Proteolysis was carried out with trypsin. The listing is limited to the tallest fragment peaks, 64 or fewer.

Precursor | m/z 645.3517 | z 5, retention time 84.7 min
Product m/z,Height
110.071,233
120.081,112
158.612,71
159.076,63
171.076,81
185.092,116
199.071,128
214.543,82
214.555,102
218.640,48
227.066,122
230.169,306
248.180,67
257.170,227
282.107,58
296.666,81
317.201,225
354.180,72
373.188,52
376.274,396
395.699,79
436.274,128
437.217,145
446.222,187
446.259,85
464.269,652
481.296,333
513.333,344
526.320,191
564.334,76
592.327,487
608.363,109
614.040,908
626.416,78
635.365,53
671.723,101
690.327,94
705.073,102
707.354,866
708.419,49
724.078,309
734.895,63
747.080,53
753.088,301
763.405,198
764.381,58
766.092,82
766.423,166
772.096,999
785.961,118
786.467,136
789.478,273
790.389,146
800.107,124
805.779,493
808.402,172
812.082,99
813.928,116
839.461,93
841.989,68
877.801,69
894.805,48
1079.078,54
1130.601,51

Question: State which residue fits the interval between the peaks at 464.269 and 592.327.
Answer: A difference of 128.058 is observed; it matches glutamine (Q), residue mass 128.059.

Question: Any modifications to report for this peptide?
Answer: Yes, this peptide carries a TMT 6/10/11-plex tag on the N-terminus and a TMT 6/10/11-plex tag on K25.

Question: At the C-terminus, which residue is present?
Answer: Lysine [K].

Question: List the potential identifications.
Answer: (tmt)-SFQDTTGSGTGDLRGVIQRLDYLHK(tmt) 99%

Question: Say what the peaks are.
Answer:
Imm-H 110.071
Imm-F 120.081
internal-TG 159.076
whole tag 230.169
y2++ 257.170
b1 317.201
y1 376.274
a2 436.274
b2-H2O 446.259
b2 464.269
y2 513.333
a3 564.334
b3 592.327
y13+++ 614.040
y3 626.416
b4-NH3 690.327
y16+++ 705.073
b4 707.354
y17+++ 724.078
y18+++ 753.088
y19+++ 772.096
y11++ 785.961
y11++ 13C 786.467
y4 789.478
b5-H2O 790.389
y20+++ 805.779
b5 808.402
b21+++ 812.082
y21+++ 839.461
y22+++ 877.801

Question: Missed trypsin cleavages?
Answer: Yes; the enzyme missed 2, after R14 and R19.

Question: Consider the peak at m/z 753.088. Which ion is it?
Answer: m/z 753.088 corresponds to y18+++, i.e. the last 18 residues (SGTGDLRGVIQRLDYLHK), charge 3+.